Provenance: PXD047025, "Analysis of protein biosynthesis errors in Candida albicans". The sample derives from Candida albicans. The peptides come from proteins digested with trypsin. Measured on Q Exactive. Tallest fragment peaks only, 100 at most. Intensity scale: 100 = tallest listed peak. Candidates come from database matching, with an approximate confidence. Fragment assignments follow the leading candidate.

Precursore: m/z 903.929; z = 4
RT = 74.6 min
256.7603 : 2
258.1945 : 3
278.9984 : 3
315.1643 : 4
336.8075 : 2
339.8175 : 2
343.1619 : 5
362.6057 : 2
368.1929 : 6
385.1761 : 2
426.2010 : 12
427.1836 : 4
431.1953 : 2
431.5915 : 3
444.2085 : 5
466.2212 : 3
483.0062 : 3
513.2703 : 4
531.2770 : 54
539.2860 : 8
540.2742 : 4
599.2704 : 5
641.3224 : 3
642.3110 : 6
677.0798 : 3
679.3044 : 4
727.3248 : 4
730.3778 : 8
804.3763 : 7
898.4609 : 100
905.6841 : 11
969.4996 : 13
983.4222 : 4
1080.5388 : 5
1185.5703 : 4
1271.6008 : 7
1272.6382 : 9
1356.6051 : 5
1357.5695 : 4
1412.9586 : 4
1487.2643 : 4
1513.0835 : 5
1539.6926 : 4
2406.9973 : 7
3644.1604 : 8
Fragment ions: 531.2770: y5, 730.3778: y7 +AQ, 898.4609: y9 +PA, 969.4996: y10 +A, 343.1619: b3 +DNL, 444.2085: b4 +T, 513.2703: y5-H2O, 641.3224: y6-H2O, 642.3110: y6-NH3, 1080.5388: y11-NH3, 426.2010: b4-H2O, 427.1836: b4-NH3, 539.2860: b5-H2O, 315.1643: a3, 368.1929: int. QAPA, 599.2704: int. PAATEE
First choice: DNLTLWTDLSEAPAATEEQQQSSQAPAAQPTEGK
Confidence: uncertain, 60%